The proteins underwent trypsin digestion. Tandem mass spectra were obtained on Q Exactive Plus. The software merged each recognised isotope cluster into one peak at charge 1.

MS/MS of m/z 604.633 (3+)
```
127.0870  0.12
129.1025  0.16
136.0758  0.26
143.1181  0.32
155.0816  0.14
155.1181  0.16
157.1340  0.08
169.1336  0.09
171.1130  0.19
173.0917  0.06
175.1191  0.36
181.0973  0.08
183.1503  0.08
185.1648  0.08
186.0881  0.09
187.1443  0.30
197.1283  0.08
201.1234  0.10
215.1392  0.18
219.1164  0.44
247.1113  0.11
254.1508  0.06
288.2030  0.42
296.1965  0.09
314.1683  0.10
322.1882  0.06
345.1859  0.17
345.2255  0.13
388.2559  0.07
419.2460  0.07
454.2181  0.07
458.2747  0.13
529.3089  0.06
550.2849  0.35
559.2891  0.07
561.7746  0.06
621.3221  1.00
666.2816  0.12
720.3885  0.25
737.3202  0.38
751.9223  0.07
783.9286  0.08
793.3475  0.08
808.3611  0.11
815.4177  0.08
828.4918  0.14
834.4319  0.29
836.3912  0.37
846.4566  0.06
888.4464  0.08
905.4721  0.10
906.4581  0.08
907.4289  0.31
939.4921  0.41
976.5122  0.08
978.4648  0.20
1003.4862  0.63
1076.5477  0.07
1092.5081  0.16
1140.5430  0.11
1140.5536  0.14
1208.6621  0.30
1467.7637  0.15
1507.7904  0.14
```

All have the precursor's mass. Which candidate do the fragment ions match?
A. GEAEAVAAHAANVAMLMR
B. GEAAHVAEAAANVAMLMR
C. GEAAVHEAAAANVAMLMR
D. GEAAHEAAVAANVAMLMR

D

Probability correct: 99%
What each peak is: 175.1191 = y1+, 419.2460 = y3+, 454.2181 = b10++, 550.2849 = y4+, 621.3221 = y5+, 666.2816 = b7+, 720.3885 = y6+, 737.3202 = b8+, 834.4319 = y7+, 836.3912 = b9+, 888.4464 = y8-NH3+, 905.4721 = y8+, 906.4581 = p++, 907.4289 = b10+, 976.5122 = y9+, 978.4648 = b11+, 1092.5081 = b12+